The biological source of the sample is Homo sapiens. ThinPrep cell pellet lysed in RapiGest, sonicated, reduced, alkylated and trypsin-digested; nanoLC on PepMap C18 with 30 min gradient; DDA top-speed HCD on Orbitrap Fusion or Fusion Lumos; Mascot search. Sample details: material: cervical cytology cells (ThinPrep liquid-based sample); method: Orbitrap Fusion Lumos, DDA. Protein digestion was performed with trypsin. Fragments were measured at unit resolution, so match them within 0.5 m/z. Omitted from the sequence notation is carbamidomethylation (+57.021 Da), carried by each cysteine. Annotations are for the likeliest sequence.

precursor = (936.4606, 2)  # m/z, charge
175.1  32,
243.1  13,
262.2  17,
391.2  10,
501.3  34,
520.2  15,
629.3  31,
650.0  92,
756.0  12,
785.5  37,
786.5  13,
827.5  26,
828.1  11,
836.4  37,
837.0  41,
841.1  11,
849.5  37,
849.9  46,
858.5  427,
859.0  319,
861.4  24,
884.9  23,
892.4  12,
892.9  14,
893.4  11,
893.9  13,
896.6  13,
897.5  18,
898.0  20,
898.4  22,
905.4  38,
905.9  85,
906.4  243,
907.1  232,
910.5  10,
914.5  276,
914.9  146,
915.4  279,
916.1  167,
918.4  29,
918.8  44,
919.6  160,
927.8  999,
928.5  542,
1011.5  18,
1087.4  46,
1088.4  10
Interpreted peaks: 175.1 [y1] | 243.1 [b2] | 501.3 [y4] | 629.3 [y5] | 650.0 [y10++] | 785.5 [y6] | 786.5 [y6 13C] | 849.5 [b14++] | 861.4 [b7] | 914.5 [y7] | 927.8 [parent-H2O++] | 1087.4 [b9] | 1088.4 [b9 13C]
Best candidate: NQTTEMRPERQPQTR
Match confidence: 0.99
Formula: C74H126N28O27S; Matched intensity: 35%; Backbone bonds with an ion: 8 of 14; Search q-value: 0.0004; Source protein: Cornulin (CRNN, Q9UBG3)